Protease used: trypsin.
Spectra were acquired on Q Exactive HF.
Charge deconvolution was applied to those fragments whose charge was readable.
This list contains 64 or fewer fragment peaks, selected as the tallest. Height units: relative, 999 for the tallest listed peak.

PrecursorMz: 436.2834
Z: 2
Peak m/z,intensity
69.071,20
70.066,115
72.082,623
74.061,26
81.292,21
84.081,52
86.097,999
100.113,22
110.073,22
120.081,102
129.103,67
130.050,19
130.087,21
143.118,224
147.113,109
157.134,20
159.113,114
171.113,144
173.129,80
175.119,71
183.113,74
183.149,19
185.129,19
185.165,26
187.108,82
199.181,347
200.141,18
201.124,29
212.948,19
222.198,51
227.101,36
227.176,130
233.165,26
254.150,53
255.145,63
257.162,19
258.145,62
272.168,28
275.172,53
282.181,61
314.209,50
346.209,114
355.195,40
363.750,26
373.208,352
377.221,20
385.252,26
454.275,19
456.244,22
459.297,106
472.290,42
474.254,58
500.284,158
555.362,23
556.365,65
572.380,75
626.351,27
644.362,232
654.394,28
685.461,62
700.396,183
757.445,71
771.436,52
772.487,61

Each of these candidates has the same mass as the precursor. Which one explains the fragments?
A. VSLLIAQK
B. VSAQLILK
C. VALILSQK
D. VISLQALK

A = VSLLIAQK.

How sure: very high, 99%
Ion assignments:
* 72.082 = Imm-V
* 84.081 = Imm-K-NH3
* 86.097 = Imm-L/I
* 129.103 = y1-H2O
* 130.087 = y1-NH3
* 147.113 = y1
* 157.134 = internal-IA-CO
* 159.113 = a2
* 173.129 = internal-SL-CO
* 183.113 = internal-SL-H2O
* 185.129 = internal-IA
* 187.108 = b2
* 199.181 = internal-LL-CO
* 201.124 = internal-SL
* 227.176 = internal-LL
* 257.162 = y2-H2O
* 258.145 = y2-NH3
* 275.172 = y2
* 282.181 = b3-H2O
* 314.209 = internal-SLL
* 346.209 = y3
* 459.297 = y4
* 572.380 = y5
* 685.461 = y6
* 772.487 = y7